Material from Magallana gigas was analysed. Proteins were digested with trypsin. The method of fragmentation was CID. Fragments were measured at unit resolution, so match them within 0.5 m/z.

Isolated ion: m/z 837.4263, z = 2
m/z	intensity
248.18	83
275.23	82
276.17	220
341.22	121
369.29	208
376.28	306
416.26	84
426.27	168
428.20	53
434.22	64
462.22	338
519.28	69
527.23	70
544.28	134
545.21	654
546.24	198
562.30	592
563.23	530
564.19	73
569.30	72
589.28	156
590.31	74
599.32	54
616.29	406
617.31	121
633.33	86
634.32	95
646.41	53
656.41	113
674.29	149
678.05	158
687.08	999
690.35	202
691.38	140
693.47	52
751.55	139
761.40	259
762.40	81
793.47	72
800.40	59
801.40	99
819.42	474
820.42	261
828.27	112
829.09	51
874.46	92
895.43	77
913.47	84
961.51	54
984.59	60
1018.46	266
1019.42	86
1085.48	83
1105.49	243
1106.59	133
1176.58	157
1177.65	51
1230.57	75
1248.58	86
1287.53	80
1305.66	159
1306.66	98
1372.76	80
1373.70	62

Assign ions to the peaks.
369.29 [y3 +PPR], 426.27 [y4 +G], 589.28 [y5 +Y], 690.35 [y6 +T], 761.40 [y7 +A], 874.46 [y8 +I], 961.51 [y9 +S], 1018.46 [y10 +G], 1105.49 [y11 +S], 1176.58 [y12 +A], 1372.76 [y14 +PV], 687.08 [y14 2+], 751.55 [y15 2+ +E], 569.30 [b6], 656.41 [b7 +S], 800.40 [b9 +GS], 913.47 [b10 +I], 984.59 [b11 +A], 1085.48 [b12 +T], 1248.58 [b13 +Y], 1305.66 [b14 +G], 544.28 [y11-H2O 2+], 678.05 [y14-H2O 2+], 895.43 [b10-H2O], 1230.57 [b13-H2O], 1287.53 [b14-H2O], 828.27 [precursor-H2O 2+], 590.31 [y5 13C], 762.40 [y7 13C], 1019.42 [y10 13C], 1106.59 [y11 13C], 1177.65 [y12 13C], 1306.66 [b14 13C], 1373.70 [y14 13C]

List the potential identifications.
1. TAEPVASGSIATYGPPR [secure]

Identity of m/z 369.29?
At m/z 369.29 the ion is y3, which denotes the last 3 residues (PPR), charge 1+.

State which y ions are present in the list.
y3, y4, y5, y6, y7, y8, y9, y10, y11, y12, y14 and y15.

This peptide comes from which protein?
protein-glutamine gamma-glutamyltransferase (CGI_10009854, K1QKI2), residues 918 to 934; number of other genes with the same peptide: 2.